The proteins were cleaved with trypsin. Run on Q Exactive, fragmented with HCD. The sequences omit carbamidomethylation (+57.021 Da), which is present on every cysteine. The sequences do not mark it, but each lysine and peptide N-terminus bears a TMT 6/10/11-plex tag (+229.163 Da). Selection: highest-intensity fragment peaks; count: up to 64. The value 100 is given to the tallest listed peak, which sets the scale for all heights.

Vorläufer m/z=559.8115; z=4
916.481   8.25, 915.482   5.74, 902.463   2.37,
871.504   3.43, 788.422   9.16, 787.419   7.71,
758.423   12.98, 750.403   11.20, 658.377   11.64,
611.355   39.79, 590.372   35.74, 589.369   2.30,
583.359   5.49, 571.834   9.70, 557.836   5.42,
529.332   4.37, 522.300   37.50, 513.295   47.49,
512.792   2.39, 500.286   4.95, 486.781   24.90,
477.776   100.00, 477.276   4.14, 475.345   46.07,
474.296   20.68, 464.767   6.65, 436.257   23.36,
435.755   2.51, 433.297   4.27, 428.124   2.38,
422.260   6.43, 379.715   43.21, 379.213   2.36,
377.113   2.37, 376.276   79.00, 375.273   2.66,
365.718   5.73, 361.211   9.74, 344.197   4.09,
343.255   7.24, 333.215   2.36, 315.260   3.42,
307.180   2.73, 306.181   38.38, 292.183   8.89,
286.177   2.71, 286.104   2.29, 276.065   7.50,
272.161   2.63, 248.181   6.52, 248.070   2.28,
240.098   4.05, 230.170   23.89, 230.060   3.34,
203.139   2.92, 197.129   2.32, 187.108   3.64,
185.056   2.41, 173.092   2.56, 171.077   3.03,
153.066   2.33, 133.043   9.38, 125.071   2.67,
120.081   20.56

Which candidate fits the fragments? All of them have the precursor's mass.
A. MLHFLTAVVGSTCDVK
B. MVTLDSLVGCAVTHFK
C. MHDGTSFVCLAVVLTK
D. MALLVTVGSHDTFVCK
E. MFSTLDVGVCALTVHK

Answer: A, MLHFLTAVVGSTCDVK. How many b and y ions match? 15 for A, 2 for B, 2 for C, 2 for D and 2 for E.

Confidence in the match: 99%
Fragment matches:
- b6-H2O^2+, 477.78
- y1, 376.28
- b7-H2O^2+, 513.30
- y2, 475.35
- b4^2+, 379.72
- b3, 611.36
- b3^2+, 306.18
- b7^2+, 522.30
- y3, 590.37
- b6^2+, 486.78
- intact tag, 230.17
- b5^2+, 436.26
- b2, 474.30
- imm. F, 120.08
- b4, 758.42
- y4, 750.40
- b1, 361.21
- b8^2+, 571.83
- imm. C(cam), 133.04
- int(CD), 276.07
- a3, 583.36
- b5, 871.50
- int(LTA), 286.18
- int(TAV), 272.16
- int(TA), 173.09
- int(TCD), 377.11
- a1, 333.22
- int(CD-CO), 248.07